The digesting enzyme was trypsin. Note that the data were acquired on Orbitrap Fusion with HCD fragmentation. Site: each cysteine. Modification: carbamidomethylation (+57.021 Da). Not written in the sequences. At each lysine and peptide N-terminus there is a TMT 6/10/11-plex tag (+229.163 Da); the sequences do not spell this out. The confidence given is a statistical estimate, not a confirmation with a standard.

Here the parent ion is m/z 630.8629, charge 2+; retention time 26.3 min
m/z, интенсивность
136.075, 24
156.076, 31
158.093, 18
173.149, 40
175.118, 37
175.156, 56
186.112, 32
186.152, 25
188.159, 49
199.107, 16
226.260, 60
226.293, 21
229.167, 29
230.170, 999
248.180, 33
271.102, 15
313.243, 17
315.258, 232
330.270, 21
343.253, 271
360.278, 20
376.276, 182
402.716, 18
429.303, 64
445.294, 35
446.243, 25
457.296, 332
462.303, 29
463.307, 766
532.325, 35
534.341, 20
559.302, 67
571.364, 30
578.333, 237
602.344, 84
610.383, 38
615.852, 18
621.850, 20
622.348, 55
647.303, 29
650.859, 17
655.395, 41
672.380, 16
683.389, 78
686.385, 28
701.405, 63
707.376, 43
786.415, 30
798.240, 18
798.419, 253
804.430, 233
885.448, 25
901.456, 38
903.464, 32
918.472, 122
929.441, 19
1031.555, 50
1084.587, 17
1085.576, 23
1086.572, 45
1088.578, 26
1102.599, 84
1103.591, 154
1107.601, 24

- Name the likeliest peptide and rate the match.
  INPEN[+0.9840]SK
Confidence: very strong, 99%

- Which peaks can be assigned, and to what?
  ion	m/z
intact tag	230.17
a1	315.26
b1	343.25
y1	376.28
y5^2	402.72
a2	429.30
y2-H2O	445.29
b2	457.30
y2	463.31
y3	578.33
precursor-NH3^2	622.35
a4	655.40
b4	683.39
y4	707.38
y5-H2O	786.42
b5	798.42
y5	804.43
b6	885.45
y6	918.47

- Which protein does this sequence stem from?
  Nuclear migration protein nudC (NUDC, Q9Y266), residues 269 to 275.